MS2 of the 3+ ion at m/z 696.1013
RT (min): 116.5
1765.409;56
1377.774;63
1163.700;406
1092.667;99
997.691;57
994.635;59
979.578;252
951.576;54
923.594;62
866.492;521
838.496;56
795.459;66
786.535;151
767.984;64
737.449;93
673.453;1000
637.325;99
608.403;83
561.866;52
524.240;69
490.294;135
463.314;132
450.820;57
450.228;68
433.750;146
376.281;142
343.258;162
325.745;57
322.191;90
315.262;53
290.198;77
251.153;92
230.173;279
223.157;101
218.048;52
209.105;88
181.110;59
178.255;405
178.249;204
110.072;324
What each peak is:
ion	m/z
y4	673.453
b6	866.492
b9	1163.700
imm(H)	110.072
intact tag	230.173
b7	979.578
b1	343.258
y5	786.535
y1	376.281
y2	463.314
y2-H2O^2+	223.157
int PPAEEI	637.325
b8	1092.667
b5	737.449
int HL	251.153
int IAH	322.191
int AH	209.105
b4	608.403
int PPAEE	524.240
y6	923.594
y7	994.635
int AH-CO	181.110
a6	838.496
a1	315.262
Proposed peptide: [TMT6plex]-LPPAEEIIAHLPLSK[TMT6plex]
Conf.: secure, 99%
Other possibilities: none found
Precursor error: +10.4 ppm
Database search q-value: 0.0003
Protein: Phospho-2-dehydro-3-deoxyheptonate aldolase (Dhaf_2517, B8FUD1)

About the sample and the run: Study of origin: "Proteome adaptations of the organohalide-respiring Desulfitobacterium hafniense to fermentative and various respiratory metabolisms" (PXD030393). This sample is of Desulfitobacterium hafniense DCB-2 origin. Conditions of this sample: strain: DCB-2; material: cells; extract: OFF-Gel peptide fraction; fraction: 05. The peptides come from proteins digested with trypsin. Acquired on Orbitrap Fusion Lumos with HCD.